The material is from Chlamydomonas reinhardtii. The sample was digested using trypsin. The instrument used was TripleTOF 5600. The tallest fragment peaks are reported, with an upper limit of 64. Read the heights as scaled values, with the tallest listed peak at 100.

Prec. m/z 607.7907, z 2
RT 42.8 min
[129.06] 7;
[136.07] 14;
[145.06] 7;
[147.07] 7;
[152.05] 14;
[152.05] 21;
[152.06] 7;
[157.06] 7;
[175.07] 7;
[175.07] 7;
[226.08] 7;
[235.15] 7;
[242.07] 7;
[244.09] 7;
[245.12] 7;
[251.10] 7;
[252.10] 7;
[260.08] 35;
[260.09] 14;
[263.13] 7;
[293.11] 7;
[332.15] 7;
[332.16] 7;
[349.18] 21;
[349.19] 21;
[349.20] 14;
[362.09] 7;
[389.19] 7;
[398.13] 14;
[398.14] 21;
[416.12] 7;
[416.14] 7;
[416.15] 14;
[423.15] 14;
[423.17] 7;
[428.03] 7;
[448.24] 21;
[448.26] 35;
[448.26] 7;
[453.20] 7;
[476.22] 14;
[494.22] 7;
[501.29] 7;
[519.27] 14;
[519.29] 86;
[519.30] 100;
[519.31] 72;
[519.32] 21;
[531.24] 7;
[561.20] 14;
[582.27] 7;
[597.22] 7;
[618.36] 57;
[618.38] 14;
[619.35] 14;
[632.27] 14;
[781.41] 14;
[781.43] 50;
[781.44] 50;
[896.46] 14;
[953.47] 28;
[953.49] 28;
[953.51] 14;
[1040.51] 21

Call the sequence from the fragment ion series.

The precursor ion at m/z 607.7907 carries charge 2+, so its neutral mass is 1213.567 Da.

Reading from the C-terminal end, the y series starts at water plus a proton (19.018):
y(n) 349.18: +330.16 = a gap of unknown composition
y(n) 448.26: +99.08 = V
y(n) 519.29: +71.03 = A
y(n) 618.36: +99.07 = V
y(n) 781.41: +163.05 = Y
y(n) 896.46: +115.05 = D
y(n) 953.47: +57.01 = G
y(n) 1040.51: +87.04 = S
The whole peptide (MH+) lies 174.06 above the last y ion, matching a gap that may be A + C, or S + S (this step gives no order)

b-ion series, N-terminus onward, starting at 1.007 (a proton):
b2 175.07: +174.06 = a gap that may be A + C, or S + S (this step gives no order)
b(n) 597.22: +422.15 = a gap of unknown composition

Combined: <gap 174.06>SGDYVAV<gap 330.16>. These steps give only the mass of each gap.

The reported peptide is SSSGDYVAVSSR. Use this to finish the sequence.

174.06 = SS (calculated 174.064)
330.16 = SSR (calculated 330.165)
Calculated mass 1213.557 Da; observed 1213.567 Da.

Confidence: very strong
Explained peaks: y3 349.18, y4 448.26, y5 519.29, y6 618.36, y7 781.41, y8 896.46, y9 953.47, y10 1040.51, b2 175.07, b6 597.22, y2-NH3 245.12, y3-NH3 332.15, b2-H2O 157.06, b3-H2O 244.09, b5-H2O 416.14, internal-SGDY 423.15, Imm-Y 136.07